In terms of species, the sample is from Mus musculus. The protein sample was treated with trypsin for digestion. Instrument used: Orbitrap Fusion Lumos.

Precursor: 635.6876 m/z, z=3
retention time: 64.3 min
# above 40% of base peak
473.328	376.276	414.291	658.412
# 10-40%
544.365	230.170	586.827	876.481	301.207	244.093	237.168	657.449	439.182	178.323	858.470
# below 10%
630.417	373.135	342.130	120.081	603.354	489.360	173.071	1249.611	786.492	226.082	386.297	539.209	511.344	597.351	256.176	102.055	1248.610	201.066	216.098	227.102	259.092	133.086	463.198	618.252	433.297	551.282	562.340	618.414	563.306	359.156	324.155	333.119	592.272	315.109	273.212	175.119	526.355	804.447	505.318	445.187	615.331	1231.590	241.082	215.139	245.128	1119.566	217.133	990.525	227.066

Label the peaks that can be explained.
376.276 y1, 473.328 y2, 237.168 y2++, 544.365 y3, 657.449 y4, 786.492 y5, 301.207 b1, 414.291 b2, 511.344 b3, 658.412 b4, 876.481 b5, 990.525 b6, 1119.566 b7, 1248.610 b8, 526.355 y3-H2O, 858.470 b5-H2O, 1231.590 b8-NH3, 273.212 a1, 386.297 a2, 630.417 a4, 216.098 internal NE-CO, 217.133 internal PF-CO, 226.082 internal NE-H2O, 241.082 internal EE-H2O, 244.093 internal NE, 245.128 internal PF, 259.092 internal EE, 333.119 internal W(diox)N, 373.135 internal NEE, 463.198 internal PFW(diox), 102.055 immonium E, 120.081 immonium F, 230.170 intact tag, 1249.611 b8 isotope

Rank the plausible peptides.
(tmt)-ALPFW(diox)NEEIAPK(tmt)
Confidence in the match: probable, 90%

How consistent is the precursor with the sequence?
The m/z should be 635.6889 in theory, so the error is -2.1 ppm.

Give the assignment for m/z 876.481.
m/z: 876.481 | Ion: b5 | Description: the first 5 residues (ALPFW), charge 1+

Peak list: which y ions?
y1, y2, y3, y4 and y5.

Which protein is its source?
Phosphoglycerate mutase 2 (Pgam2, O70250), residues 163 to 174.